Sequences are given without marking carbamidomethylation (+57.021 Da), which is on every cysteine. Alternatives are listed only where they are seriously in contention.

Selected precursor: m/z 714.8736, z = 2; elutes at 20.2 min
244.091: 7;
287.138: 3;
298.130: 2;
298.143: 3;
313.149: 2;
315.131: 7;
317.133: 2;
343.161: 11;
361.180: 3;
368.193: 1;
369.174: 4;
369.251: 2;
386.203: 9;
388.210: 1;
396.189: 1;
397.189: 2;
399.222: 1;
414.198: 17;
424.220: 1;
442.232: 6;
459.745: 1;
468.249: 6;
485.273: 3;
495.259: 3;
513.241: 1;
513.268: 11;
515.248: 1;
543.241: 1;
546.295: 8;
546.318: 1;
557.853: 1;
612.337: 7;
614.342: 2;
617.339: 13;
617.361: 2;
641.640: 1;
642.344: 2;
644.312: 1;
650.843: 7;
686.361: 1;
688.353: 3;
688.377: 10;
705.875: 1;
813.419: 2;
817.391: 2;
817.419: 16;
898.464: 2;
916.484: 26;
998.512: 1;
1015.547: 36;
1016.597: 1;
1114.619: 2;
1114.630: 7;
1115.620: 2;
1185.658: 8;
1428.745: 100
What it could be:
1) GADAVVVEAAGKGER - almost certain
Theoretical neutral mass: 1427.7369 Da
Mass error: -2.9 ppm
Explained intensity: 82%
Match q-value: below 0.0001
Source protein: Sensor protein DivL (divL, Q9RQQ9)
Observed mass: 1427.733 Da
Order not shown by the fragments: G11-K12, G13-R15
Matched peaks:
* 1428.745 = precursor
* 1015.547 = y10
* 916.484 = y9
* 414.198 = b5
* 817.419 = y8
* 617.339 = y6
* 513.268 = b6
* 688.377 = y7
* 386.203 = a5
* 546.295 = y5
* 1185.658 = y12
* 612.337 = b7
* 244.091 = b3
* 650.843 = y13^2
* 315.131 = b4
* 287.138 = y2-NH3
* 485.273 = a6
* 361.180 = y3
* 495.259 = b6-H2O
* 1115.620 = y11 M+1
* 369.251 = internal AVVV
* 1114.619 = y11
* 642.344 = y13-NH3^2
* 898.464 = y9-H2O
* 396.189 = b5-H2O
* 705.875 = precursor-H2O^2
* 399.222 = internal VVEA
* 998.512 = y10-NH3
* 686.361 = y14^2

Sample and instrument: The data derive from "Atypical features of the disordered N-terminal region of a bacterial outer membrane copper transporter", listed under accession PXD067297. Source organism: Caulobacter vibrioides NA1000. Caulobacter vibrioides strains with mutated or truncated PcoB (outer membrane copper transporter) and PcoA were compared by proteomics of periplasmic/outer membrane fractions. The study asks how the PcoB N-terminal domain affects PcoA and PcoB abundance and stability. Sample conditions: strain: NA1000; medium: PYE. Protein cleavage by trypsin. Instrument for these spectra: timsTOF Pro.